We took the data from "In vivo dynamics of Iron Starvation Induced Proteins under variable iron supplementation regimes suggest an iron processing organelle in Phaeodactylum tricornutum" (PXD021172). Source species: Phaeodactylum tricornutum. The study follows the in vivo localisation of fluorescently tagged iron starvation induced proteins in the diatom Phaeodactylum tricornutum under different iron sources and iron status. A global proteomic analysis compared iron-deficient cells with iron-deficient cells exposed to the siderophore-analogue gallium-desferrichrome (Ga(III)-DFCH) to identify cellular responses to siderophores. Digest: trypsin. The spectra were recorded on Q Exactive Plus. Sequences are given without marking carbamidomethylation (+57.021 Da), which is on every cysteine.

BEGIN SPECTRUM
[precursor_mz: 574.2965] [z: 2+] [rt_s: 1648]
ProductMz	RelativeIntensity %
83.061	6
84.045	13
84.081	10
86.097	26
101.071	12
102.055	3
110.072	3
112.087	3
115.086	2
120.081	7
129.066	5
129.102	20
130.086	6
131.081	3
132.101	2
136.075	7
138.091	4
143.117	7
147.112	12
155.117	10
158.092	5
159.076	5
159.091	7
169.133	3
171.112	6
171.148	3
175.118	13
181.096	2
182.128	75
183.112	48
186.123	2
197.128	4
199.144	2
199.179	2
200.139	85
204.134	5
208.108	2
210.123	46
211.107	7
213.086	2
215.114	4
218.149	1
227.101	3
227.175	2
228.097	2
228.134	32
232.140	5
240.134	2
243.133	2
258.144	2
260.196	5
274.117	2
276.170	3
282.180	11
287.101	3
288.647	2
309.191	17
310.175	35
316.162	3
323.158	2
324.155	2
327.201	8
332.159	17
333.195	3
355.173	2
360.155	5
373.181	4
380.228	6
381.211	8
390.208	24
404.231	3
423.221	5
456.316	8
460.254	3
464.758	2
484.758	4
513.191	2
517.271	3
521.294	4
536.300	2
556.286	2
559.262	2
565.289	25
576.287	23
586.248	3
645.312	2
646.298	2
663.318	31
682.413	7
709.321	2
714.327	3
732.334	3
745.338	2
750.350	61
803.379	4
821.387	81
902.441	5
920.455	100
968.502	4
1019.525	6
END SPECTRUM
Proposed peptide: QVVASSWGTGR [0.99]
PTMs: none
Theoretical neutral mass: 1146.5782 Da
Precursor error: +0.2 ppm
Cleavages seen: 9 of 10
Order not fixed by the main ion series: G8-T9
Peak assignments:
- 84.05: Q-17 immonium
- 101.07: a_1
- 112.09: R-17 immonium
- 131.08: internal AS-28
- 143.12: internal VA-28
- 158.09: y_1-17
- 159.08: internal AS
- 159.09: W immonium
- 171.11: internal VA
- 171.15: internal VV-28
- 175.12: y_1
- 199.14: internal VV
- 200.14: a_2
- 210.12: b_2-18
- 211.11: b_2-17
- 215.11: y_2-17
- 228.13: b_2
- 232.14: y_2
- 240.13: internal VAS-18
- 258.14: internal VAS
- 274.12: internal SW
- 288.65: y_5^2+
- 309.19: b_3-18
- 310.18: b_3-17
- 316.16: y_3-17
- 323.16: y_6-18^2+
- 327.20: b_3
- 332.16: y_6^2+
- 373.18: y_4-17
- 380.23: b_4-18
- 381.21: b_4-17
- 390.21: y_4
- 559.26: y_5-17
- 565.29: prec-18^2+
- 576.29: y_5
- 645.31: y_6-18
- 646.30: y_6-17
- 663.32: y_6
- 732.33: y_7-18
- 750.35: y_7
- 803.38: y_8-18
- 821.39: y_8
- 902.44: y_9-18
- 920.46: y_9
- 1019.53: y_10